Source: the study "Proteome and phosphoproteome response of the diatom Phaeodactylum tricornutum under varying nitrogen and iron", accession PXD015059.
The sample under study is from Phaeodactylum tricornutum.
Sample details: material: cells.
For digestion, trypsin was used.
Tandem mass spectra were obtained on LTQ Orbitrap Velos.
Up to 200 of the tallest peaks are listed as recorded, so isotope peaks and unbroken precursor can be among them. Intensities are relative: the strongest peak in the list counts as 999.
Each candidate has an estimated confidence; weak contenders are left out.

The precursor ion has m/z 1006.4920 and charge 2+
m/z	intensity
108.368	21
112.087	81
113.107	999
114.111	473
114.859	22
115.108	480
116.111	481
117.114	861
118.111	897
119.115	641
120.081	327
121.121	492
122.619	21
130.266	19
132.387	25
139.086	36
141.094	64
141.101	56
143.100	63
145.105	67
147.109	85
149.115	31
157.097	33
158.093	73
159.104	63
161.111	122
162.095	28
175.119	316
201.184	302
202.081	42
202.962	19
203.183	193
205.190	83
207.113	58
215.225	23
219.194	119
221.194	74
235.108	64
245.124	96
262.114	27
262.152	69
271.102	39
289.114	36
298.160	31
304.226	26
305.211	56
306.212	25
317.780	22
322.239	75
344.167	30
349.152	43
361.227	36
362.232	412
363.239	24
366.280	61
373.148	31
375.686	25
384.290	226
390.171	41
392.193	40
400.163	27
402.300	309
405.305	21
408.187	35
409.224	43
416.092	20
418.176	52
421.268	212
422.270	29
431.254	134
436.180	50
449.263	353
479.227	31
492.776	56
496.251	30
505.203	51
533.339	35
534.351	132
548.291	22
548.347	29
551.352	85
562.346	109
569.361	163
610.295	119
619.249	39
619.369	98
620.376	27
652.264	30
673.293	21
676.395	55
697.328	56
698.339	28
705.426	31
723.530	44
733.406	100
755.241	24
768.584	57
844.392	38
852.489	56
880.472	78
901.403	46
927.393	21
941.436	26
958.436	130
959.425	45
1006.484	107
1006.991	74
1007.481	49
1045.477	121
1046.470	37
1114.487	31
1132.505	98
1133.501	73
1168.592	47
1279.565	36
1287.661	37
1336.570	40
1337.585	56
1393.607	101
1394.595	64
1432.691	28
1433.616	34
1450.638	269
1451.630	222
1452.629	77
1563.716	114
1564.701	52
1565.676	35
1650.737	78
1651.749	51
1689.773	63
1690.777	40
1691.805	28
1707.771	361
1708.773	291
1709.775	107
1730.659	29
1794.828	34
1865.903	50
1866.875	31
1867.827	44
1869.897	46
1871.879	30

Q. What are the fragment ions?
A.
175.119,y1 +R
262.152,y2 +S
409.224,y3 +F
496.251,y4 +S
610.295,y6 +GG
697.328,y7 +S
844.392,y8 +F
901.403,y9 +G
958.436,y10 +G
1045.477,y11 +S
1132.505,y12 +S
1279.565,y13 +F
1336.570,y14 +G
1393.607,y15 +G
1450.638,y16 +G
1563.716,y17 +L
1650.737,y18 +S
362.232,b1 +[+304.2054]-G
449.263,b2 +S
562.346,b3 +L
619.369,b4 +G
676.395,b5 +G
733.406,b6 +G
880.472,b7 +F
1168.592,b11
158.093,y1-NH3
245.124,y2-NH3
392.193,y3-NH3
479.227,y4-NH3
1114.487,y12-H2O
1433.616,y16-NH3
431.254,b2-H2O
421.268,a2
534.351,a3
852.489,a7
1006.484,prec++
202.081,int SGG
207.113,int FS-CO
235.108,int FS
289.114,int SSGG
349.152,int GGFS
112.087,Imm-R-NH3
305.211,tag ion
113.107,reporter ion
114.111,reporter ion
115.108,reporter ion
116.111,reporter ion
117.114,reporter ion
118.111,reporter ion
119.115,reporter ion
121.121,reporter ion
306.212,tag ion isotope
363.239,b1 isotope
422.270,a2 isotope
620.376,b4 isotope
1006.991,prec++ isotope
1133.501,y12 isotope
1337.585,y14 isotope
1451.630,y16 isotope
1452.629,y16 2nd isotope
1651.749,y18 isotope

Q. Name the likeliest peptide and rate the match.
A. [+304.2054]-GSLGGGFSSGGFSGGSFSR - 99%

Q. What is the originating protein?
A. Keratin, type I cytoskeletal 10 (KRT10, P13645, Homo sapiens), residues 41 to 59.

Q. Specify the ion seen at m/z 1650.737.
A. Peak m/z 1650.737 -> y18: the last 18 residues (SLGGGFSSGGFSGGSFSR), charge 1+.

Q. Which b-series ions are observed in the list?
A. b1, b2, b3, b4, b5, b6, b7 and b11.